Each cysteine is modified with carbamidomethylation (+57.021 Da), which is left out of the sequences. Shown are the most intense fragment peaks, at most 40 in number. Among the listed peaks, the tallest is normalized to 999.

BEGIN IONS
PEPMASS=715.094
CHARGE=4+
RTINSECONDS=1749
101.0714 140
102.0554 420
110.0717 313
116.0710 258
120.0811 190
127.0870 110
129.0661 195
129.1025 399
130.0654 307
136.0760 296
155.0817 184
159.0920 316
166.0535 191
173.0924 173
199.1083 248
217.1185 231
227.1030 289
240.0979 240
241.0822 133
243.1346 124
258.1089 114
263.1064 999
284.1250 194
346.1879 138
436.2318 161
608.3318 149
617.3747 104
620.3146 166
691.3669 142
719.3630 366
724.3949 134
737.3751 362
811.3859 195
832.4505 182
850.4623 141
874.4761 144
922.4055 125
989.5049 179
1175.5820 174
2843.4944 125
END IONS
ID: EPRAPWIEQEGPEYWDQETRNVK (90%)
Elemental formula: C127H185N35O41
Organism: Homo sapiens
Precursor neutral mass: 2856.347 Da
Residues the ladder does not order: E1-P2, R3-W6, E8-E10, G11-Y14, Q17-E18, T19-K23
Peak assignments: 617.3747 [y5], 874.4761 [y7], 989.5049 [y8], 1175.5820 [y9], 811.3859 [y13^2+], 227.1030 [b2], 737.3751 [b6], 850.4623 [b7], 129.1025 [y1-H2O], 436.2318 [b4-H2O], 719.3630 [b6-H2O], 832.4505 [b7-H2O], 102.0554 [a1], 199.1083 [a2], 284.1250 [int. EGP], 608.3318 [int. PRAPW], 101.0714 [immonium Q], 136.0760 [immonium Y], 159.0920 [immonium W]

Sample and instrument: The origin of the sample is Homo sapiens. Conditions of this sample: strain: EBV-transformed B-lymphoblastoid cell line; material: cells; medium: RPMI with 10% fetal calf serum; extract: HLA-DQ bound peptides, anti-DQ affinity purification and acid elution; method: nano-LC C18, Q Exactive data-dependent acquisition, positive mode. The data were collected using HCD fragmentation.